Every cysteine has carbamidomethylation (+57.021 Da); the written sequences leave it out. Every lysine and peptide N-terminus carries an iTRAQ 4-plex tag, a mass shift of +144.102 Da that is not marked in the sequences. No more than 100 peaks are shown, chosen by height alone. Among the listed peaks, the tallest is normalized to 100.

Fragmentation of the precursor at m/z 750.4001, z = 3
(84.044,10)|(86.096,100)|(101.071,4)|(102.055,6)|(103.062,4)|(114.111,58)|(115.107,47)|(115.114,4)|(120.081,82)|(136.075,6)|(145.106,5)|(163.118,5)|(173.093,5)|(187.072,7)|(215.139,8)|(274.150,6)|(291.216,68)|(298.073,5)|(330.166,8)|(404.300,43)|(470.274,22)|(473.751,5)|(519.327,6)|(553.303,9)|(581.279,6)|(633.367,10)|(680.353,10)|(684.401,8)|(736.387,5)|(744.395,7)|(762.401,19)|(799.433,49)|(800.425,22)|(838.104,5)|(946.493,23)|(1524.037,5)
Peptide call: EPVTLDFLDAELENDIK
Estimated confidence: 0.99
Modified residues: only the fixed ones; Elemental formula: C95[13C]6H161N21[15N]2O34; Calculated mass: 2248.1718 Da; Precursor error: +3.0 ppm; Explained intensity: 87%; Order taken from the database: P2-V3, T4-L5, L8-L12
Explained peaks: 84.044 is imm. E-H2O, 86.096 is imm. L/I, 102.055 is imm. E, 114.111 is reporter ion, 115.107 is reporter ion, 115.114 is reporter ion, 120.081 is imm. F, 187.072 is internal-DA, 215.139 is internal-TL, 274.150 is b1, 291.216 is y1, 330.166 is internal-TLD, 404.300 is y2, 470.274 is b3, 519.327 is y3, 553.303 is b4-H2O, 633.367 is y4, 684.401 is b5, 744.395 is p-H2O+++, 762.401 is y5, 799.433 is b6, 946.493 is b7

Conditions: Sample conditions: organism: Helicobacter pylori. For digestion, trypsin was used.